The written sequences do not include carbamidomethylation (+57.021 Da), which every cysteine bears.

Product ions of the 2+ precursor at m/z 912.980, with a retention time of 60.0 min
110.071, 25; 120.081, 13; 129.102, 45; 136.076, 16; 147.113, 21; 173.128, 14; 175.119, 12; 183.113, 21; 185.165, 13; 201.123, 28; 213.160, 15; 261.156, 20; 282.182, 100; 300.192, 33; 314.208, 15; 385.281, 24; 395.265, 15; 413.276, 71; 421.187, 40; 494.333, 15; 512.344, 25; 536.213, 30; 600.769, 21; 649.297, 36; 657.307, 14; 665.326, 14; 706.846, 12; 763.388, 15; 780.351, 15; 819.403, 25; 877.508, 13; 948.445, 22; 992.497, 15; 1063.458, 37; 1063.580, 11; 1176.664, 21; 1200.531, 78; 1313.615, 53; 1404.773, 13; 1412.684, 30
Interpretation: VTVIVLHDEGILDCNK
Confidence: 99%
Molecular formula: C79H133N21O26S
Monoisotopic mass: 1823.9451 Da
Cleavages seen: 13 of 15
Neutral mass: 1823.945 Da
Interpreted peaks:
b3-H2O 282.182
y10 1200.531
b4 413.276
y11 1313.615
y1-H2O 129.102
y3 421.187
y5 649.297
b3 300.192
y4 536.213
y12 1412.684
b2 201.123
b5 512.344
y7 819.403
imm(H) 110.071
a4 385.281
y8 948.445
y10++ 600.769
y1 147.113
b2-H2O 183.113
b11 1176.664
y2 261.156
y13++ 763.388
internal-TVI 314.208
internal-VI 213.160
b4-H2O 395.265
b5-H2O 494.333
y11++ 657.307
a2 173.128
b13 1404.773
b8 877.508
internal-VI-CO 185.165
y12++ 706.846
b10 1063.580

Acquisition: Proteolysis was carried out with trypsin. Peptides were fragmented with HCD and the spectra were recorded on Orbitrap Exploris 480.